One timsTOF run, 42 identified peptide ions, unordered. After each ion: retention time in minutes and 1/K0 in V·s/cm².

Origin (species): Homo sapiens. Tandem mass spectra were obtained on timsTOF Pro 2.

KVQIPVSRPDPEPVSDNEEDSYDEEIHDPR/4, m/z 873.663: 58.2 min, 1/K0 1.059
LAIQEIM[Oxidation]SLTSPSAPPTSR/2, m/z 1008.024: 75.7 min, 1/K0 1.180
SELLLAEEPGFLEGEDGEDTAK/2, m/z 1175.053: 85.4 min, 1/K0 1.290
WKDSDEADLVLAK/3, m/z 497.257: 57.1 min, 1/K0 0.849
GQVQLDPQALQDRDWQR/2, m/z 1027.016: 62.2 min, 1/K0 1.197
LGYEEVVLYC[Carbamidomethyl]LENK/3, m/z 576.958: 84.5 min, 1/K0 0.873
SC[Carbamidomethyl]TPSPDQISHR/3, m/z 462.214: 31.8 min, 1/K0 0.827
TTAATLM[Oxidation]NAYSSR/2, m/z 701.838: 42.8 min, 1/K0 1.003
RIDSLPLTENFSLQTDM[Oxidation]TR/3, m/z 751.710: 75.5 min, 1/K0 0.924
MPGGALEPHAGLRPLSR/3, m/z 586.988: 53.1 min, 1/K0 0.926
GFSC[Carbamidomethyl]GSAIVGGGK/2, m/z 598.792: 45.6 min, 1/K0 0.937
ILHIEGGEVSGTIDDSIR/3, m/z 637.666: 66.5 min, 1/K0 0.887
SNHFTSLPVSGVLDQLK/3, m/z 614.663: 79.1 min, 1/K0 0.838
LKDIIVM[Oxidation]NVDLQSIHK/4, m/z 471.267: 62.2 min, 1/K0 0.804
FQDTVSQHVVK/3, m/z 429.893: 37.1 min, 1/K0 0.771
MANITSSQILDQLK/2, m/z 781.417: 75.6 min, 1/K0 1.077
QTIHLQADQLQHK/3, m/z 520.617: 37.4 min, 1/K0 0.847
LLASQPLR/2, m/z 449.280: 65.5 min, 1/K0 0.803
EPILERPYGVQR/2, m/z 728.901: 48.1 min, 1/K0 1.055
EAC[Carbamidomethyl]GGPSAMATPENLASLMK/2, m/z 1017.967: 80.7 min, 1/K0 1.203
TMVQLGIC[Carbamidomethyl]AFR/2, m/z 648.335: 75.3 min, 1/K0 0.971
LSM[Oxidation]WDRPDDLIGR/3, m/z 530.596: 61.5 min, 1/K0 0.833
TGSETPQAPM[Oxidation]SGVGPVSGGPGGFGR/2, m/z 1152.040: 58.6 min, 1/K0 1.253
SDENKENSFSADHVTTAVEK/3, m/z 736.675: 41.8 min, 1/K0 0.926
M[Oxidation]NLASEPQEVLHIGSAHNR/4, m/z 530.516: 56.6 min, 1/K0 0.851
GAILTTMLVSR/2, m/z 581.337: 71.6 min, 1/K0 0.931
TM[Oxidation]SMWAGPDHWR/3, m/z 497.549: 56.0 min, 1/K0 0.827
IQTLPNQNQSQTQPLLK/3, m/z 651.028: 57.6 min, 1/K0 0.920
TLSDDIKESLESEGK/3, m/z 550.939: 62.2 min, 1/K0 0.863
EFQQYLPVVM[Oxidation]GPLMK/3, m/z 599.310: 85.9 min, 1/K0 0.886
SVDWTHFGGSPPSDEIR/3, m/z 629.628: 65.8 min, 1/K0 0.851
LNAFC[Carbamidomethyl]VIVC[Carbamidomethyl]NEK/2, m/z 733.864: 70.4 min, 1/K0 1.026
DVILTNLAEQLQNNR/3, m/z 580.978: 84.8 min, 1/K0 0.879
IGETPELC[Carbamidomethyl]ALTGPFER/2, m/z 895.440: 82.3 min, 1/K0 1.139
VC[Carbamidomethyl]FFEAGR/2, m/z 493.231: 56.1 min, 1/K0 0.856
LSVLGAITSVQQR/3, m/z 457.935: 74.8 min, 1/K0 0.820
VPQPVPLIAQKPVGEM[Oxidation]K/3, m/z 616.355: 57.8 min, 1/K0 0.960
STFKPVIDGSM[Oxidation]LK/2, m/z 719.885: 54.1 min, 1/K0 1.038
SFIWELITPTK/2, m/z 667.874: 92.2 min, 1/K0 0.965
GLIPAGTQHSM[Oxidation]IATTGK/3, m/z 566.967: 46.2 min, 1/K0 0.859
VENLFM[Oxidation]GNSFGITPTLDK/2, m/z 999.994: 84.4 min, 1/K0 1.189
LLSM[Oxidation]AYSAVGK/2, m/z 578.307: 49.1 min, 1/K0 0.925